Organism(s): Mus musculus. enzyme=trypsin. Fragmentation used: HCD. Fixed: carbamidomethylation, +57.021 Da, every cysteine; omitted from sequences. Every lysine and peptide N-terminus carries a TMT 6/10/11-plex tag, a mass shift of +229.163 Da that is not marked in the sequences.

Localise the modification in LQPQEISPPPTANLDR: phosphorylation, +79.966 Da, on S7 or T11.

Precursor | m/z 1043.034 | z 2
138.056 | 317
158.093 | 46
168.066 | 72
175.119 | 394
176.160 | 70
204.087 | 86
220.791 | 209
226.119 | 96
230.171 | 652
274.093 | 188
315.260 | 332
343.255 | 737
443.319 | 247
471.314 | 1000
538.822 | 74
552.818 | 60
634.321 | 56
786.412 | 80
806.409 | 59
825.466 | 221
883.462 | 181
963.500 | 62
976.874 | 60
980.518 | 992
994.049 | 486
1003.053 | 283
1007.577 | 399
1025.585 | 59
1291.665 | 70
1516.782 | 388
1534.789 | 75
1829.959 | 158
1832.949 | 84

The modification sits at S7, so the peptide is LQPQEIS[Phospho]PPPTANLDR. Putting the modification on S7 matches y7 at 786.412, y8 at 883.462 and y9 at 980.518; putting it on T11 does not.

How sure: 0.99
Marked peaks:
| m/z | ion |
|---|---|
| 158.093 | y1-NH3 |
| 175.119 | y1 |
| 226.119 | internal-QP |
| 230.171 | intact tag |
| 315.260 | a1 |
| 343.255 | b1 |
| 443.319 | a2 |
| 471.314 | b2 |
| 786.412 | y7 |
| 825.466 | b5 |
| 883.462 | y8 |
| 963.500 | y9-NH3 |
| 980.518 | y9 |
| 994.049 | precursor-H3PO4²⁺ |
| 1007.577 | b7-H3PO4 |
| 1291.665 | y12-H3PO4 |
| 1516.782 | y14-H3PO4 |